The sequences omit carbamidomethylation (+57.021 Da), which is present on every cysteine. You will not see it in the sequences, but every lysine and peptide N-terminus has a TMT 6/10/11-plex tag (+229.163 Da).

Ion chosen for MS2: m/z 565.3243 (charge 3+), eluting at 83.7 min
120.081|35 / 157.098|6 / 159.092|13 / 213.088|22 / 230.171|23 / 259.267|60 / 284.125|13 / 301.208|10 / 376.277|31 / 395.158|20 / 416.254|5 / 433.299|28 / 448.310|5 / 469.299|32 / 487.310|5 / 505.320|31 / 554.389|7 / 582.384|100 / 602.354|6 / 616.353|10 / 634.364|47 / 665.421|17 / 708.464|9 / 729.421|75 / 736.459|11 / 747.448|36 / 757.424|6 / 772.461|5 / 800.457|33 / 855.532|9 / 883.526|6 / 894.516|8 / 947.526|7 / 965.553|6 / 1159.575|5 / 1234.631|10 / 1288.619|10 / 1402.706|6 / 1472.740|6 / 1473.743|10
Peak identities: 376.277 is y1, 505.320 is y2, 634.364 is y3, 747.448 is y4, 894.516 is y5, 965.553 is y6, 301.208 is b1, 469.299 is b3, 582.384 is b4, 729.421 is b5, 800.457 is b6, 947.526 is b7, 487.310 is y2-H2O, 616.353 is y3-H2O, 665.421 is b5-CH4SO, 736.459 is b6-CH4SO, 883.526 is b7-CH4SO, 554.389 is a4, 772.461 is a6, 120.081 is F immonium, 230.171 is tag ion
Putative peptide: APALM(ox)AFLEEK, firm, 99%
Elemental formula: C72[13C]8H130N14[15N]2O21S; Matched intensity: 68%; Bond coverage: 9 of 10; Source protein: Uncharacterized protein YjjA (yjjA, O34394); Species: Bacillus subtilis; Measured neutral mass: 1692.951 Da

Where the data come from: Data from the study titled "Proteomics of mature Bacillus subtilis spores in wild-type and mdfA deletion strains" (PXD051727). Sample: Bacillus subtilis PY79. Sample conditions: strain: PY79; material: mature spores; extract: high pH reversed-phase peptide fraction; fraction: 5. Protein digestion was performed with trypsin. The instrument was Orbitrap Fusion.